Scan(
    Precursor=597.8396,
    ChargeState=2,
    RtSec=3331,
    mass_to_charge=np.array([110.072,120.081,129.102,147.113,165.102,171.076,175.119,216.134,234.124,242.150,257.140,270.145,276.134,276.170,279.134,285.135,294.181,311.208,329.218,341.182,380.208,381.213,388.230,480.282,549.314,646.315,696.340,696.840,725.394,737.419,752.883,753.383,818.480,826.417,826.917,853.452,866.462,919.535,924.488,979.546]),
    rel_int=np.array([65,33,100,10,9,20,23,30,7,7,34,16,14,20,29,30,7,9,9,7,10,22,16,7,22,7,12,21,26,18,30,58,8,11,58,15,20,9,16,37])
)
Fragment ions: imm. F 120.08; y1-H2O 129.10; y1 147.11; b2 216.13; y2-H2O 276.17; y2 294.18; b3-H2O 311.21; b3 329.22; y3 381.21; y4 480.28; y7 737.42; y8 866.46; y9 979.55
Plausible peptides: {"SKLESGLVSFK": "high"}
Modifications: none
Formula: C54H91N13O17
Mass error: -0.8 ppm
Cleavages seen: 7 of 10
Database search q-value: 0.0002
From protein: BolA (Bacterial stress-induced morphogen)-related protein (A0A0F7STX9)
Residues: 11-21
Measured neutral mass: 1193.665 Da

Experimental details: Sample: Phaffia rhodozyma. Recorded for this sample: strain: CBS 6938; genotype: wild type; material: cells; time: 12 h culture; extract: K-ε-GG ubiquitin remnant peptide enrichment. Digested with trypsin. The peptide ions were fragmented by HCD; the mass spectrometer was Q Exactive HF-X.